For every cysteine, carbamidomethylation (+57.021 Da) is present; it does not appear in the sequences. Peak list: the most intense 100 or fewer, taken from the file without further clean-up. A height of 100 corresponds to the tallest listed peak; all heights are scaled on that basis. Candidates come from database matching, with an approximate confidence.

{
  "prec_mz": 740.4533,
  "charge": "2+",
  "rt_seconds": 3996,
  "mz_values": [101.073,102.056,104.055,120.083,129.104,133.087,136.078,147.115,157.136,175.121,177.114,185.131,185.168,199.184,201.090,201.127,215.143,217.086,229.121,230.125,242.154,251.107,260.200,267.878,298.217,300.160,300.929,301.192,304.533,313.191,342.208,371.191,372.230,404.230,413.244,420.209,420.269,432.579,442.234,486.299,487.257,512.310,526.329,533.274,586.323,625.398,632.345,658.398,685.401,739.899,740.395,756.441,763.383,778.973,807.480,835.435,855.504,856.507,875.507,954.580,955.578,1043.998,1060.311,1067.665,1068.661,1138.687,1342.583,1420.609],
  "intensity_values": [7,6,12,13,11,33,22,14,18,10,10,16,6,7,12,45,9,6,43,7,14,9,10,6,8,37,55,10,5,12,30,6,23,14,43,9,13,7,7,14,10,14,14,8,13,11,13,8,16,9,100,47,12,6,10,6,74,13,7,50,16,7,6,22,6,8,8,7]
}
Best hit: LDLALVVAVVDAGPK
ID confidence: firm, 99%
Other possibilities: none
Modifications: none; Elemental formula: C68H118N16O20; Mass error: +14.3 ppm; Observed mass: 1478.892 Da
Fragment assignments:
129.10: y1-H2O
147.12: y1
157.14: internal LA-CO
185.13: internal LA
201.13: a2
229.12: b2
230.13: b2 isotope
298.22: internal LAL
300.16: internal DLA
301.19: y3
342.21: b3
372.23: y4
413.24: b4
487.26: y5
526.33: b5
586.32: y6
625.40: b6
685.40: y7
756.44: y8
855.50: y9
856.51: y9 isotope
954.58: y10
955.58: y10 isotope
1067.67: y11
1068.66: y11 isotope
1138.69: y12

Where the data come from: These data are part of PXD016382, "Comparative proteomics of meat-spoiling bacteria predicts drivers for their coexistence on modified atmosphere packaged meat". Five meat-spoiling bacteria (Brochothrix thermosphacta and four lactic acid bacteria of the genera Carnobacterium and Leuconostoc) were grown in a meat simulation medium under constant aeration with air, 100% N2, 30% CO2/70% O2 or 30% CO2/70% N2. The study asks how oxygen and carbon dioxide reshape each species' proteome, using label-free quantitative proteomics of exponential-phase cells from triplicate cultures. Sample conditions: material: bacterial cells; medium: meat simulation medium; time: exponential growth phase. The digestion used trypsin. The spectra come from Q Exactive HF-X, and fragmentation was by HCD.